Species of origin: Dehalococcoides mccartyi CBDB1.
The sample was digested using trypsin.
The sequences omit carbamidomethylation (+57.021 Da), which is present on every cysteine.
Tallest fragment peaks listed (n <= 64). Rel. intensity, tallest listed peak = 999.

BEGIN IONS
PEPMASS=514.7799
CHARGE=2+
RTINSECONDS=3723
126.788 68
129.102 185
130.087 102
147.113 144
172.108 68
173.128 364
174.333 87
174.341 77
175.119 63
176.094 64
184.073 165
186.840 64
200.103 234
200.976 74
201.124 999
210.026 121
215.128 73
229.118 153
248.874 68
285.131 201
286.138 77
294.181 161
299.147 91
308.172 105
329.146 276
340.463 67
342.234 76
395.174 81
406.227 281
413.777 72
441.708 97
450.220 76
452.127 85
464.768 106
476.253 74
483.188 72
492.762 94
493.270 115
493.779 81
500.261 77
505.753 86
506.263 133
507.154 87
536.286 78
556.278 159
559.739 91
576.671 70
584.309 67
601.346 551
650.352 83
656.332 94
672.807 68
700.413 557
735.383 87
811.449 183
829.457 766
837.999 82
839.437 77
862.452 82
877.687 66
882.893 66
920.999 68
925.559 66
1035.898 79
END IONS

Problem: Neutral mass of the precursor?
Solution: 1027.545 Da, the result of (m/z minus 1.00728) times 2.

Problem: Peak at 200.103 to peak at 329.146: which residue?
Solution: Taking the difference yields 129.043, in agreement with glutamate (E), residue mass 129.043.

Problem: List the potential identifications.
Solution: (carb)-GVEVGHIFK (prob. 85%)

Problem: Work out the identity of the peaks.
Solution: 147.113 (y1) | 294.181 (y2) | 601.346 (y5) | 700.413 (y6) | 829.457 (y7) | 464.768 (y8^2+) | 200.103 (b2) | 329.146 (b3) | 735.383 (b7) | 129.102 (y1-H2O) | 130.087 (y1-NH3) | 811.449 (y7-H2O) | 406.227 (y7-H2O^2+) | 172.108 (a2) | 506.263 (prec-NH3^2+) | 201.124 (int VE-CO) | 229.118 (int VE) | 286.138 (int EVG) | 308.172 (int GHI)

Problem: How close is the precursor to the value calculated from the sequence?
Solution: The computed m/z is 514.7798; the error is therefore +0.2 ppm.

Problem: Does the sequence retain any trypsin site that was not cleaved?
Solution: No missed sites.

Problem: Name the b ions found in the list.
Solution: b2, b3 and b7.

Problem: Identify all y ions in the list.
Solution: y1, y2, y5, y6, y7 and y8.